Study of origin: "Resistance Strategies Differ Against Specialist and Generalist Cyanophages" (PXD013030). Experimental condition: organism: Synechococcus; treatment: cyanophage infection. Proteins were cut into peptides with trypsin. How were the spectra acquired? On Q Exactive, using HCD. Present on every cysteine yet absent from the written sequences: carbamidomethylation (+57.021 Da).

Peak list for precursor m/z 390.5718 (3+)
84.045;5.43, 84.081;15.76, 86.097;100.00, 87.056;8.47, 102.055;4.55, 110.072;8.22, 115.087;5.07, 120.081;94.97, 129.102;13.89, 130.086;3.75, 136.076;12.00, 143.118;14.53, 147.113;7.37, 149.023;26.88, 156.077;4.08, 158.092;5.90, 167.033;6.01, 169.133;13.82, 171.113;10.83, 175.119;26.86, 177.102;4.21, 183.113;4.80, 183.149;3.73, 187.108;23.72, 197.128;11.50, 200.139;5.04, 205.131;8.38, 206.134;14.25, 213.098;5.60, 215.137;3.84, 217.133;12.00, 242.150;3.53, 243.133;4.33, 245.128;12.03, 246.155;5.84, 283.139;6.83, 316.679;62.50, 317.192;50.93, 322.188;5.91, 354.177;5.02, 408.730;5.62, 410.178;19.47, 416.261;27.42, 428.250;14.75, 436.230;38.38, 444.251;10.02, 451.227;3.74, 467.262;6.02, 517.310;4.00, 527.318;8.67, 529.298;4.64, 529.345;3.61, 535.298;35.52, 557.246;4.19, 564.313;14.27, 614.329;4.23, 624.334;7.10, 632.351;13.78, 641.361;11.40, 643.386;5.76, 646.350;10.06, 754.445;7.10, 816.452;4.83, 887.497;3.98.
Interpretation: KADLVNLVAAR
Match confidence: 99%
PTMs: none
Explained intensity: 34%
Peptide ends: one end was not made by the enzyme
Annotated peaks:
86.097 → imm(L/I)
317.192 → y3
416.261 → y4
175.119 → y1
84.081 → imm(K-NH3)
428.250 → b4
641.361 → b6
527.318 → b5
87.056 → imm(N)
624.334 → b6-NH3
754.445 → b7
158.092 → y1-NH3
246.155 → y2
643.386 → y6
200.139 → b2
183.113 → b2-NH3
529.345 → y5
242.150 → int(VAA)